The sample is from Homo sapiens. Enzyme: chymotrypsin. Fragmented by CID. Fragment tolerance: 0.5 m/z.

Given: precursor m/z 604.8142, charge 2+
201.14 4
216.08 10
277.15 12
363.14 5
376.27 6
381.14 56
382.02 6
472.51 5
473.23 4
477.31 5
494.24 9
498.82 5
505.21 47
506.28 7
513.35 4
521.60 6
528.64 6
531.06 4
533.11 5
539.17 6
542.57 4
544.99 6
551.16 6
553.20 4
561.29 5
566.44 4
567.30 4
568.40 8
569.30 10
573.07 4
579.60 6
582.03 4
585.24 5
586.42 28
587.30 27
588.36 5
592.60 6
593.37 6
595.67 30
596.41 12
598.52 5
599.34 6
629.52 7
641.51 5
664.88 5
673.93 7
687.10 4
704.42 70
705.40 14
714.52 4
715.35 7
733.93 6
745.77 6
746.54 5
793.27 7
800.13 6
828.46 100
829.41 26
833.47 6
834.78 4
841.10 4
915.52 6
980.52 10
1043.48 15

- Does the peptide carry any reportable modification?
  Nope.

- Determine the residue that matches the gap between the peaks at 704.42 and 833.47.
  The residue mass of glutamate (E) is 129.04, which matches the gap of 129.05.

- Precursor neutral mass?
  A neutral mass of 1207.614 Da follows from (m/z − 1.00728) × 2.

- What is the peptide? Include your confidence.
  DIFEPLLSQF [99%]

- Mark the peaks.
  381.14 -> y3 | 494.24 -> y4 | 704.42 -> y6 | 833.47 -> y7 | 980.52 -> y8 | 376.27 -> b3 | 505.21 -> b4 | 715.35 -> b6 | 828.46 -> b7 | 915.52 -> b8 | 1043.48 -> b9 | 277.15 -> y2-NH3 | 363.14 -> y3-H2O | 201.14 -> a2 | 595.67 -> precursor-H2O 2+ | 382.02 -> y3 isotope | 506.28 -> b4 isotope | 705.40 -> y6 isotope | 829.41 -> b7 isotope